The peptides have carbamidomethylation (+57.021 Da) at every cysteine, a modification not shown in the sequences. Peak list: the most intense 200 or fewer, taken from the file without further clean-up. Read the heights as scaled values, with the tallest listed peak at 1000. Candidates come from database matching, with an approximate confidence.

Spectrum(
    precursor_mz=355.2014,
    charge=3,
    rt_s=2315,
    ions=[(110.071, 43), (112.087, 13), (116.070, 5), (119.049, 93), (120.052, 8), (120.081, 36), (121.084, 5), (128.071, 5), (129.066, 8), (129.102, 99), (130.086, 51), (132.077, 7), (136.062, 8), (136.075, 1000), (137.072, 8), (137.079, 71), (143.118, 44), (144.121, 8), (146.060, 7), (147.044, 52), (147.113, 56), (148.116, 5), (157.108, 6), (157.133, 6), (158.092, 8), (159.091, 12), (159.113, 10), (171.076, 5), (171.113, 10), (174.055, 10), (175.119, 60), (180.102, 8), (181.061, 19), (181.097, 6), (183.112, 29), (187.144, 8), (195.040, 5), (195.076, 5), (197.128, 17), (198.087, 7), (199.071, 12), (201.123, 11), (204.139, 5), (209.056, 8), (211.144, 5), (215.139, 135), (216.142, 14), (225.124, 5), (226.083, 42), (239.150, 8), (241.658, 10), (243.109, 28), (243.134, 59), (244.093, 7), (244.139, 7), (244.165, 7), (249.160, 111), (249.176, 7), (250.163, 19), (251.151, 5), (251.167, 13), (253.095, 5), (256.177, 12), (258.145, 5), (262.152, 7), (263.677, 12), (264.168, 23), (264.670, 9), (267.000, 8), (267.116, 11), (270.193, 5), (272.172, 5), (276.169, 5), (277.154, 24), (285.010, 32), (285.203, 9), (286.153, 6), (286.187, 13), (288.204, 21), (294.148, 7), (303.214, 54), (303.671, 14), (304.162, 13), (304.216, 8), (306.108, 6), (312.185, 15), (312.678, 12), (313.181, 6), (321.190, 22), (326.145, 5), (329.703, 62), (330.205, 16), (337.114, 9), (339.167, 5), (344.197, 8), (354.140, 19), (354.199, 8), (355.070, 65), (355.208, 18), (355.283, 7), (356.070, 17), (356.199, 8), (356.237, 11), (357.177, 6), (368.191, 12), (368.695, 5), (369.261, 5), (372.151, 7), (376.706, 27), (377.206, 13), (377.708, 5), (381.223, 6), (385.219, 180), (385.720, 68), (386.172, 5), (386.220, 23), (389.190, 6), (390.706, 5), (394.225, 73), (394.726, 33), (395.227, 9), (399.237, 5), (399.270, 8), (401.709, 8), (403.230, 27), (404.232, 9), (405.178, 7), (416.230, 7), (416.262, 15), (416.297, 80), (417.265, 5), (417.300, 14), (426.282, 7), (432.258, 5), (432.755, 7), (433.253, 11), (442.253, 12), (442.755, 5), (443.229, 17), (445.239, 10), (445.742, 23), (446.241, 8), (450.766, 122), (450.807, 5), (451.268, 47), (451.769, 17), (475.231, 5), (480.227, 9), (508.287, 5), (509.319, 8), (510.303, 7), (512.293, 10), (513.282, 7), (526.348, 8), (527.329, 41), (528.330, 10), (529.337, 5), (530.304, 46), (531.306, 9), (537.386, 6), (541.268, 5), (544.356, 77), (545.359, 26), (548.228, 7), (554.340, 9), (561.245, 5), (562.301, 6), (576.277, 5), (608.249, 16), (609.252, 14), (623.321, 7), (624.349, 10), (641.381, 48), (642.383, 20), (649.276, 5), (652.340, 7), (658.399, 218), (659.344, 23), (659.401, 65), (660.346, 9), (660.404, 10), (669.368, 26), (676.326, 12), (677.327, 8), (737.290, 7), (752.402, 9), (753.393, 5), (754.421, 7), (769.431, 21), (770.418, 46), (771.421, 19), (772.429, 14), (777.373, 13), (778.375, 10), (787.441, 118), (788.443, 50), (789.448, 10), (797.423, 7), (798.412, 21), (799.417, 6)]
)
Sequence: YLENQLRK
Certainty: 99%
Molecular formula: C47H78N14O14 | Calculated mass: 1062.5822 Da | Error: +0.2 ppm | Share of listed intensity explained: 67% | Backbone bonds with an ion: 7 of 7 | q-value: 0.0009 | Taxon: Dehalobacter restrictus | Measured neutral mass: 1062.582 Da | Stretches of unproven order: none
Annotated peaks: 147.113 y1 | 303.214 y2 | 416.297 y3 | 544.356 y4 | 658.399 y5 | 329.703 y5 2+ | 787.441 y6 | 394.225 y6 2+ | 450.766 y7 2+ | 277.154 b2 | 129.102 y1-H2O | 130.086 y1-NH3 | 285.203 y2-H2O | 286.187 y2-NH3 | 399.270 y3-NH3 | 526.348 y4-H2O | 527.329 y4-NH3 | 264.168 y4-NH3 2+ | 321.190 y5-NH3 2+ | 769.431 y6-H2O | 770.418 y6-NH3 | 385.219 y6-H2O 2+ | 442.253 y7-NH3 2+ | 249.160 a2 | 215.139 int. LE-CO | 225.124 int. LE-H2O | 226.083 int. EN-H2O | 243.109 int. NQ | 243.134 int. LE | 244.093 int. EN | 270.193 int. LR | 339.167 int. LEN-H2O | 354.140 int. ENQ-H2O | 357.177 int. LEN | 372.151 int. ENQ | 512.293 int. NQLR | 112.087 immonium R-NH3 | 136.075 immonium Y | 137.079 immonium Y isotope | 148.116 y1 isotope | 216.142 int. LE-CO isotope | 244.139 int. LE isotope | 250.163 a2 isotope | 264.670 y4-NH3 2+ isotope | 304.216 y2 isotope | 330.205 y5 2+ isotope | 385.720 y6-H2O 2+ isotope | 386.220 y6-H2O 2+ 2nd isotope | 394.726 y6 2+ isotope | 395.227 y6 2+ 2nd isotope | 417.300 y3 isotope | 442.755 y7-NH3 2+ isotope | 451.268 y7 2+ isotope | 451.769 y7 2+ 2nd isotope | 528.330 y4-NH3 isotope | 529.337 y4-NH3 2nd isotope | 545.359 y4 isotope | 659.401 y5 isotope | 660.404 y5 2nd isotope | 771.421 y6-NH3 isotope | 772.429 y6-NH3 2nd isotope | 788.443 y6 isotope | 789.448 y6 2nd isotope

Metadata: Source species: Dehalobacter restrictus. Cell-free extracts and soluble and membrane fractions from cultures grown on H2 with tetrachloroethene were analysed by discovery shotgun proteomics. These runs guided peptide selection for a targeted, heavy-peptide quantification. Proteolytic enzyme: trypsin. Note that the data were acquired on Orbitrap Exploris 480 with HCD fragmentation.